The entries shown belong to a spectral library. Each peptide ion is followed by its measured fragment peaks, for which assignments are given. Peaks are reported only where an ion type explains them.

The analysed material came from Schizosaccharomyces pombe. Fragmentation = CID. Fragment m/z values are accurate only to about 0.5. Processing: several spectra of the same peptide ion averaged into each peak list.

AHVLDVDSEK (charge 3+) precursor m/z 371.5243
635.40 (I=188) <b6>
577.30 (I=84) <y5>
537.30 (I=43) <b5 M+1>
536.20 (I=456) <b5>
479.30 (I=85) <y4 M+1>
478.20 (I=1000) <y4>
461.40 (I=49) <y4-H2O M+1>
460.30 (I=300) <y4-H2O>
421.30 (I=71) <b4>
362.90 (I=746) <y3>
318.20 (I=692) <b6²⁺>
308.20 (I=35) <b3>
289.10 (I=228) <y5²⁺>
280.10 (I=133) <a3 or y5-H2O²⁺>
276.20 (I=44) <y2>
268.70 (I=169) <b5²⁺>
239.70 (I=213) <y4²⁺>
147.10 (I=69) <y1>
ID confidence: 99%

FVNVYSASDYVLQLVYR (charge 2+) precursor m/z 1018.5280
1861.70 (I=302) <b16>
1699.80 (I=610) <b15 M+1>
1698.70 (I=1000) <b15>
1681.70 (I=187) <b15-NH3>
1600.60 (I=246) <b14 M+1>
1599.70 (I=417) <b14>
1576.80 (I=387) <y13>
1486.50 (I=699) <b13>
1469.70 (I=144) <b13-NH3>
1414.80 (I=276) <y12 M+1>
1413.70 (I=515) <y12>
1359.60 (I=141) <b12 M+1>
1358.60 (I=423) <b12>
1340.70 (I=169) <b12-H2O>
1327.80 (I=153) <y11 M+1>
1326.70 (I=260) <y11>
1256.70 (I=306) <y10 M+1>
1255.60 (I=736) <y10>
1245.50 (I=431) <b11>
1228.30 (I=203) <b11-H2O M+1>
1227.50 (I=218) <b11-H2O>
1168.50 (I=335) <y9>
1146.60 (I=191) <b10>
1054.60 (I=204) <y8 M+1>
1053.60 (I=396) <y8>
984.30 (I=218) <b9 M+1>
983.20 (I=299) <b9>
965.30 (I=146) <b9-H2O>
890.60 (I=364) <y7>
868.50 (I=115) <b8>
792.60 (I=245) <y6 M+1>
791.50 (I=837) <y6>
781.40 (I=131) <b7>
764.50 (I=198) <b7-NH3>
763.50 (I=157) <b7-H2O>
710.40 (I=75) <b6>
679.50 (I=192) <y5 M+1>
678.40 (I=636) <y5>
623.30 (I=150) <b5>
551.40 (I=142) <y4 M+1>
550.40 (I=856) <y4>
437.40 (I=290) <y3>
338.30 (I=416) <y2>
ID confidence: 99%

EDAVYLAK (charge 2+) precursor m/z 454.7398
674.30 (I=15) <b6-H2O M+1>
673.20 (I=99) <b6-H2O>
664.40 (I=39) <y6>
593.40 (I=52) <y5>
576.30 (I=27) <y5-NH3>
560.10 (I=180) <b5-H2O>
495.30 (I=32) <y4 M+1>
494.30 (I=1000) <y4>
332.60 (I=21) <y6²⁺>
331.20 (I=209) <y3>
218.20 (I=71) <y2>
ID confidence: 99%

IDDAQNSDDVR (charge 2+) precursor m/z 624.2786
1134.40 (I=84) <y10>
1073.50 (I=111) <b10>
1055.60 (I=77) <b10-H2O>
1020.50 (I=143) <y9 M+1>
1019.50 (I=416) <y9>
975.40 (I=248) <b9 M+1>
974.40 (I=623) <b9>
957.30 (I=143) <b9-NH3>
956.40 (I=136) <b9-H2O>
905.40 (I=93) <y8 M+1>
904.40 (I=238) <y8>
859.30 (I=94) <b8>
834.50 (I=112) <y7 M+1>
833.40 (I=450) <y7>
744.30 (I=58) <b7>
727.30 (I=89) <b7-NH3>
706.30 (I=291) <y6 M+1>
705.40 (I=998) <y6>
687.30 (I=64) <y6-H2O>
657.40 (I=119) <b6>
640.30 (I=96) <b6-NH3>
615.50 (I=1000) <parent-H2O²⁺>
592.30 (I=113) <y5 M+1>
591.30 (I=485) <y5>
567.90 (I=81) <y10²⁺>
544.30 (I=62) <b5 M+1>
543.30 (I=269) <b5>
525.20 (I=100) <b5-H2O>
510.20 (I=106) <y9²⁺>
504.30 (I=245) <y4>
417.20 (I=55) <y7²⁺>
415.20 (I=113) <b4>
397.20 (I=64) <b4-H2O>
389.30 (I=113) <y3>
387.20 (I=70) <a4>
344.10 (I=137) <b3>
274.20 (I=693) <y2>
ID confidence: 99%

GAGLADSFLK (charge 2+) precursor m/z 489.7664
850.50 (I=231) <y8>
833.60 (I=32) <b9 M+1>
832.40 (I=86) <b9>
814.30 (I=52) <b9-H2O>
681.40 (I=134) <y6 M+1>
680.30 (I=1000) <y6>
609.30 (I=290) <y5>
480.90 (I=694) <parent-H2O²⁺>
425.90 (I=126) <y8²⁺>
370.30 (I=118) <b5>
342.20 (I=73) <a5>
299.10 (I=146) <b4>
271.10 (I=225) <a4>
186.10 (I=38) <b3>
ID confidence: 99%

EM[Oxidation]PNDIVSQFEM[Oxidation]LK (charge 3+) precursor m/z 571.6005
1453.80 (I=147) <b12>
899.50 (I=251) <y7 M+1>
898.50 (I=473) <y7>
815.40 (I=1000) <b7>
716.40 (I=448) <b6>
683.50 (I=455) <y5>
536.40 (I=576) <y4>
499.40 (I=341) <y8²⁺>
451.80 (I=440) <b8²⁺>
449.80 (I=552) <y7²⁺>
408.40 (I=353) <b7²⁺>
406.40 (I=284) <y6²⁺>
259.10 (I=281) <b2-H2O>
ID confidence: 99%